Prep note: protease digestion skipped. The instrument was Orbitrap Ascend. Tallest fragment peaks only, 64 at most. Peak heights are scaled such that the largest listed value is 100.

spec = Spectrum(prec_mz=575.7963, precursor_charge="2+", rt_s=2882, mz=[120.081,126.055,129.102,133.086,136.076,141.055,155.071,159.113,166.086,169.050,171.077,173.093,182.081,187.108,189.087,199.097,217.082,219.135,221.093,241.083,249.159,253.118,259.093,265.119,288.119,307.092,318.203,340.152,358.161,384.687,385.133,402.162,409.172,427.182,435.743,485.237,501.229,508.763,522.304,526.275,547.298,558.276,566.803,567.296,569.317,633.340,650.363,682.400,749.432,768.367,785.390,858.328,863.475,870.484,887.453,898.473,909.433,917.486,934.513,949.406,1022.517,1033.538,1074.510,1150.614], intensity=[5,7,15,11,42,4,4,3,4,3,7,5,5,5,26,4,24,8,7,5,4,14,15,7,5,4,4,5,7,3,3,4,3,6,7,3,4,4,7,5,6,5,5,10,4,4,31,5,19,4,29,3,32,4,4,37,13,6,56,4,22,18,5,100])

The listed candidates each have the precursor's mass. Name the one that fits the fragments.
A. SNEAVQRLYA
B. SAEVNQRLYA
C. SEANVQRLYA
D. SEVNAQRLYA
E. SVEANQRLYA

Answer C: SEANVQRLYA. Ion types: b and y; matched: 8 for A, 8 for B, 12 for C, 8 for D and 7 for E.

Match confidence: very high, 99%
Ion assignments: 136.076 [immonium Y] | 189.087 [a2] | 217.082 [b2] | 253.118 [y2] | 288.119 [b3] | 384.687 [b7-17^2+] | 385.133 [b4-17] | 402.162 [b4] | 501.229 [b5] | 522.304 [y4] | 633.340 [y5-17] | 650.363 [y5] | 749.432 [y6] | 768.367 [b7-17] | 785.390 [b7] | 863.475 [y7] | 870.484 [a8] | 898.473 [b8] | 917.486 [y8-17] | 934.513 [y8]